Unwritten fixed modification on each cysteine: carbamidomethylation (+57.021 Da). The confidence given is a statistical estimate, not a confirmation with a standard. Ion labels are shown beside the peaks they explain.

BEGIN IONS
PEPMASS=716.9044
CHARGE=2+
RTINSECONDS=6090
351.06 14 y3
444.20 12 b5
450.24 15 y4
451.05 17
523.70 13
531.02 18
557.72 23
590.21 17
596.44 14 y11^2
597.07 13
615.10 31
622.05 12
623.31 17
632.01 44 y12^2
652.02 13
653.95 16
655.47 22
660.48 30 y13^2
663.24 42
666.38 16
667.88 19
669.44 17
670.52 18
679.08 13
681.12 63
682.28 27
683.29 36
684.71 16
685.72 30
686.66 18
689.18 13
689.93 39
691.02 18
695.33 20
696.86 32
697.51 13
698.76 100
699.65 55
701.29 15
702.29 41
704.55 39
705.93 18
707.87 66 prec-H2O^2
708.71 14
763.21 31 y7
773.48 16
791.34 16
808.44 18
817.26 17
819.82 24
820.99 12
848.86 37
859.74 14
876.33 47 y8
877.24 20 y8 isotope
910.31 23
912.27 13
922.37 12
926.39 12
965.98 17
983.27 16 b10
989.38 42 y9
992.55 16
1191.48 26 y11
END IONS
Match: LGAN(+0.98)SILDVVVFGK (probable, 95%)
Chemical formula: C66H109N15O20; Precursor error: -2.2 ppm; Bonds covered: 8 of 13; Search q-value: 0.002; Residues whose order the peaks leave open: N4-S5, D8-V10, F12-K14

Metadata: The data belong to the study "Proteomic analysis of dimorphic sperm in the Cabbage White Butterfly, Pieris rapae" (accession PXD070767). The biological material was derived from Pieris rapae rapae. Experimental condition: health: wild-caught adult male. For digestion, trypsin was used. Tandem mass spectra were obtained on Orbitrap Fusion Lumos by means of CID fragmentation. Fragment m/z values are accurate only to about 0.5.